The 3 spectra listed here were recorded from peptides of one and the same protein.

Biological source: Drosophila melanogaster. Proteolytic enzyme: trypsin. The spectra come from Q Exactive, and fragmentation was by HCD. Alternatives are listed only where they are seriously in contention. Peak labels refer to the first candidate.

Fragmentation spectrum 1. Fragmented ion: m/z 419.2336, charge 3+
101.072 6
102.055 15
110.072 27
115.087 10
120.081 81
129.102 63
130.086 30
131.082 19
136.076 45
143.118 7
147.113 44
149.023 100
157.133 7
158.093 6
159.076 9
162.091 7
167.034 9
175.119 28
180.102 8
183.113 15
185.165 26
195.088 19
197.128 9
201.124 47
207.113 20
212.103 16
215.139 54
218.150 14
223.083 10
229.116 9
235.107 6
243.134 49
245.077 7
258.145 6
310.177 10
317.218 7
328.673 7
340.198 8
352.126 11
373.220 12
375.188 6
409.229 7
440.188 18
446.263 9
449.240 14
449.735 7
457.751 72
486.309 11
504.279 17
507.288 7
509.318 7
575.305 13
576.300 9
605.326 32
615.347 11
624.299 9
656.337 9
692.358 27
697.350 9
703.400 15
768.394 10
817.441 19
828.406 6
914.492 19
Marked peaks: {"102.055": "E immonium", "129.102": "y1-H2O", "130.086": "y1-NH3", "147.113": "y1", "201.124": "y2-NH3", "215.139": "a2", "218.150": "y2", "243.134": "b2", "317.218": "y3", "340.198": "int PNK", "409.229": "y7++", "446.263": "y4", "449.240": "y8-NH3++", "457.751": "y8++", "507.288": "y9++", "575.305": "y5", "697.350": "int PNKEEV", "703.400": "y6", "817.441": "y7", "914.492": "y8"}
Best match: LEVPNKEEVAK
Assignment confidence: 99%
Close rivals: none

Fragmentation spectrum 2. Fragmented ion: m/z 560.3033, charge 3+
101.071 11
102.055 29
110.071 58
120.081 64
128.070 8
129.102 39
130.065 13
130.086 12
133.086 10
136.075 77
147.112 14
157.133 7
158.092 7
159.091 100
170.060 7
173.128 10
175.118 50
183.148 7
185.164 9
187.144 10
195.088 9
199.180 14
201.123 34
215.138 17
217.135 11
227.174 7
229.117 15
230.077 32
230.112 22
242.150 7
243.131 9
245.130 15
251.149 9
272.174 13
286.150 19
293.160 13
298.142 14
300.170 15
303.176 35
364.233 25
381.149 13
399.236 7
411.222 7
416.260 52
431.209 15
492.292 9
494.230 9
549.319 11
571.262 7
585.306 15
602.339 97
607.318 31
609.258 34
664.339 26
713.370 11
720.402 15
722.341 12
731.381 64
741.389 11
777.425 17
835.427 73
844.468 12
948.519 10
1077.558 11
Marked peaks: {"101.071": "Q immonium", "102.055": "E immonium", "110.071": "H immonium", "158.092": "y1-NH3", "159.091": "W immonium", "175.118": "y1", "195.088": "int HG", "199.180": "a2", "201.123": "int DL-CO", "215.138": "int IE-CO", "227.174": "b2", "229.117": "int DL", "242.150": "int LQ", "243.131": "int IE", "251.149": "int LH", "272.174": "int WL-CO", "286.150": "y2-NH3", "293.160": "y4-NH3++", "300.170": "int WL", "303.176": "y2", "364.233": "b3", "381.149": "int HGAD", "399.236": "y3-NH3", "416.260": "y3", "492.292": "b5", "585.306": "y4-NH3", "602.339": "y4", "607.318": "b6", "713.370": "y5-H2O", "720.402": "b7", "731.381": "y5", "835.427": "b8", "844.468": "y6", "948.519": "b9", "1077.558": "b10"}
Best match: ILHGADLDIEWLQR
Assignment confidence: 99%
Close rivals: none

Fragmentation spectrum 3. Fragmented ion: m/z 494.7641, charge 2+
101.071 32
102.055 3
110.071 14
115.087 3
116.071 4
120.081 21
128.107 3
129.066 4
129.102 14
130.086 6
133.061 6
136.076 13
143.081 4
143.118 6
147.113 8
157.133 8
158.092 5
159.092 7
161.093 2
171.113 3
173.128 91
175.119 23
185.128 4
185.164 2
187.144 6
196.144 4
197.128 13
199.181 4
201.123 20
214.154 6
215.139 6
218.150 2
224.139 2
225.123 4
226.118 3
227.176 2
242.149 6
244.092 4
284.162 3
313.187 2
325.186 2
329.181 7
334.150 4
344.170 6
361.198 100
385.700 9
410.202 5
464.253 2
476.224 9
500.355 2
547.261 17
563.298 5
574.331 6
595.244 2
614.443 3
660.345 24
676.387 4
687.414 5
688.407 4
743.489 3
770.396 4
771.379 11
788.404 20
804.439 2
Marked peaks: {"101.071": "Q immonium", "157.133": "int LA-CO", "158.092": "y1-NH3", "159.092": "W immonium", "173.128": "a2", "175.119": "y1", "185.128": "int LA", "201.123": "b2", "214.154": "int LQ-CO", "242.149": "int LQ", "313.187": "int QLA", "329.181": "b3", "344.170": "y2-NH3", "361.198": "y2", "385.700": "y6-H2O++", "476.224": "y3", "547.261": "y4", "660.345": "y5", "770.396": "y6-H2O", "771.379": "y6-NH3", "788.404": "y6"}
Best match: SLQLADWR
Assignment confidence: 99%
Close rivals: none

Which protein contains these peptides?
Exosome complex component 10 homolog (Rrp6, Q9VFF3).

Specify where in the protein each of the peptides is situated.
ILHGADLDIEWLQR (347-360), SLQLADWR (401-408), LEVPNKEEVAK (618-628).

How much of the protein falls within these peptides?
33 out of 900 residues (4%).